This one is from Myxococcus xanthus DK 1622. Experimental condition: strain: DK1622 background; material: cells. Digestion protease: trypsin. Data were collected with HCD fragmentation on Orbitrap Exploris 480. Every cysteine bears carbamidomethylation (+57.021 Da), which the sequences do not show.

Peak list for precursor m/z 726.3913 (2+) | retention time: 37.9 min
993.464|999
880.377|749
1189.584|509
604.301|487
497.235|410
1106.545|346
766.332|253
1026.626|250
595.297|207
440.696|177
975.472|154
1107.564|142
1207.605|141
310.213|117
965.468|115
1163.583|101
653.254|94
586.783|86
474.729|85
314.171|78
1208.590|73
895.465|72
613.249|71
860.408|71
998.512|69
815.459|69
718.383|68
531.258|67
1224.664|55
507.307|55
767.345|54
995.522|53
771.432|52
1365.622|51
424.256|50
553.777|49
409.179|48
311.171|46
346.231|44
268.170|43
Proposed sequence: AAEHEDINLITLL (confidence 99%)
Precursor mass error: +0.9 ppm; Bonds covered: 7 of 12; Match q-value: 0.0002; Taxon: Myxococcus xanthus; Neutral mass: 1450.768 Da; Order taken from the database: A1-H4, E5-D6
Annotation:
346.23 → y3
409.18 → b4
653.25 → b6
766.33 → b7
880.38 → b8
440.70 → b8²⁺
993.46 → b9
497.24 → b9²⁺
1106.55 → b10
553.78 → b10²⁺
1207.61 → b11
604.30 → b11²⁺
1189.58 → b11-H2O
595.30 → b11-H2O²⁺
965.47 → a9